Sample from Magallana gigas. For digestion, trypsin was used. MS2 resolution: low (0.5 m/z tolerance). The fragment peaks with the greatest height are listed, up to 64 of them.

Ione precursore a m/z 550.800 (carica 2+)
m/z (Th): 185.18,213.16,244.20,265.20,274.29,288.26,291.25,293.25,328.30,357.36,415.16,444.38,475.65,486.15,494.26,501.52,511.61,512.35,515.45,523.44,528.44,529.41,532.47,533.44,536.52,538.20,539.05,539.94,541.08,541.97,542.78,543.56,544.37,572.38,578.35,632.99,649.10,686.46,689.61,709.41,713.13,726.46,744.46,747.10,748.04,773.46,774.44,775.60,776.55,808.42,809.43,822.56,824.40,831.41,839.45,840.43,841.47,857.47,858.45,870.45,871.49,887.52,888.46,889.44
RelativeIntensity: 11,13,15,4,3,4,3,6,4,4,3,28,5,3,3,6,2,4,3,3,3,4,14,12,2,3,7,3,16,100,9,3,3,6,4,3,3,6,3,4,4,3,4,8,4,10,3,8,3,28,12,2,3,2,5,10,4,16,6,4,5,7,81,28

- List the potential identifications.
  VLDSNTNLPK (prob. 0.99)

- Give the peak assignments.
  185.18,a2
213.16,b2
244.20,y2
328.30,b3
357.36,y3
415.16,b4
512.35,b5-NH3
529.41,b5
541.97,prec-H2O++
572.38,y5
686.46,y6
726.46,b7-H2O
744.46,b7
773.46,y7
774.44,y7 M+1
839.45,b8-H2O
840.43,b8-NH3
841.47,b8-NH3 M+1
857.47,b8
858.45,b8 M+1
870.45,y8-H2O
871.49,y8-NH3
888.46,y8
889.44,y8 M+1